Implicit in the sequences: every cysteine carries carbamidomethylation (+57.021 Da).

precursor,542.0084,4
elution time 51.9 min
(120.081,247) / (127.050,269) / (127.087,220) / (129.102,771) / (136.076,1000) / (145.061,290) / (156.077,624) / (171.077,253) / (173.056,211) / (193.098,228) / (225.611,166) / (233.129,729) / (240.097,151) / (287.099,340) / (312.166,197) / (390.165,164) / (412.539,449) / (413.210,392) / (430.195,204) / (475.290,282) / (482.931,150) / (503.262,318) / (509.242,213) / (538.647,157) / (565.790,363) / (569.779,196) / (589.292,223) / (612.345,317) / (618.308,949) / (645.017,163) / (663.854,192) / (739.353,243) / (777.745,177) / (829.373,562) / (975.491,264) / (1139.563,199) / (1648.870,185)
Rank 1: DGNLKADDTPYEAYHKQLS (0.99)
Chemical formula: C94H141N25O34 | Theoretical neutral mass: 2164.0073 Da | Matched intensity: 45% | Backbone bonds with an ion: 9 of 18 | Source protein: Conserved oligomeric Golgi complex subunit 3 (LOC113496363, A0A7E5VSN1) | Residues: 83-101 | Protein's organism: Trichoplusia ni | Observed mass: 2164.004 Da | Order taken from the database: D1-G2, K5-D8, E12-Y14, K16-S19
Matched peaks:
immonium Y: 136.076
y(10) 2+: 618.308
b(8): 829.373
y(10) 3+: 412.539
b(3): 287.099
y(5): 612.345
a(2): 145.061
y(4): 475.290
y(8): 975.491
y(15) 3+: 589.292
b(2): 173.056
internal KADD: 430.195
y(9) 2+: 569.779
internal PYE: 390.165

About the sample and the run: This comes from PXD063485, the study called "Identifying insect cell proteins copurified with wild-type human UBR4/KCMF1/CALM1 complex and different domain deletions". Taxonomy: Trichoplusia ni. Experimental condition: strain: High Five cells; material: purified recombinant human UBR4/KCMF1/CALM1 complex with copurified insect proteins; extract: HisTrap affinity and size-exclusion purification. Protein digestion was performed with Asp-N. Spectra were recorded on Orbitrap Exploris 480 using HCD fragmentation.